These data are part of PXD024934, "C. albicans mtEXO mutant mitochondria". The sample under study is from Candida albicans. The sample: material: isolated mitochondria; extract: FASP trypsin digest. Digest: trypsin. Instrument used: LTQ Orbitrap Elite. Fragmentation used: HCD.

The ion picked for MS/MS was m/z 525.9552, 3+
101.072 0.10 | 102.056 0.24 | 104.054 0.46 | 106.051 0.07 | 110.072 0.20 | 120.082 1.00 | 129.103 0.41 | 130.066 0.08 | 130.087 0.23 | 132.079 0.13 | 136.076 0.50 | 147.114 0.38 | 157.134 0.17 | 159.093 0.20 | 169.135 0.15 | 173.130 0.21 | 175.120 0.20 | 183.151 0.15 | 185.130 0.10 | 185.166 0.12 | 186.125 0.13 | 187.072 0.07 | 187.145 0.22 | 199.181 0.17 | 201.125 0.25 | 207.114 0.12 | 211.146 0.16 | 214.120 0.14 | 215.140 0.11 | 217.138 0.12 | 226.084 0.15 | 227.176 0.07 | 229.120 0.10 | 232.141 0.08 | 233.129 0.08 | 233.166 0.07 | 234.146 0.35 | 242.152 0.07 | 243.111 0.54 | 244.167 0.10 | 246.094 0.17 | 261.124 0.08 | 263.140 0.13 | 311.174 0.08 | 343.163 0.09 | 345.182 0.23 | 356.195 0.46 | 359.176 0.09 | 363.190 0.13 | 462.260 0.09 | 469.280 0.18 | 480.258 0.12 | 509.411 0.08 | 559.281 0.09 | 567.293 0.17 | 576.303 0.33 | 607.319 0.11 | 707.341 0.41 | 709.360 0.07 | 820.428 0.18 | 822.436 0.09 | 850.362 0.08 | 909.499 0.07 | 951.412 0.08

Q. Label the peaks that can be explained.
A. imm Q 101.07, imm E 102.06, imm M 104.05, y1-H2O 129.10, y1-NH3 130.09, y1 147.11, b2-NH3 226.08, y2 234.15, b2 243.11, int NVE 343.16, y3-H2O 345.18, b3 356.20, int LMN 359.18, y3 363.19, y4 462.26, b4 469.28, y5-NH3 559.28, y5 576.30, y6 707.34, y7 820.43

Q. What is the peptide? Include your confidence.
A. NQLISSLLMNVESK
ID confidence: confident

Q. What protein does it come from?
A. Alpha-MPP (MAS2, A0A1D8PN84), residues 399 to 412.

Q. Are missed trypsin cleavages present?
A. No.

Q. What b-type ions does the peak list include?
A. b2, b3 and b4.

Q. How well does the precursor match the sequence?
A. The m/z calculates to 525.9519, so the error is +6.3 ppm.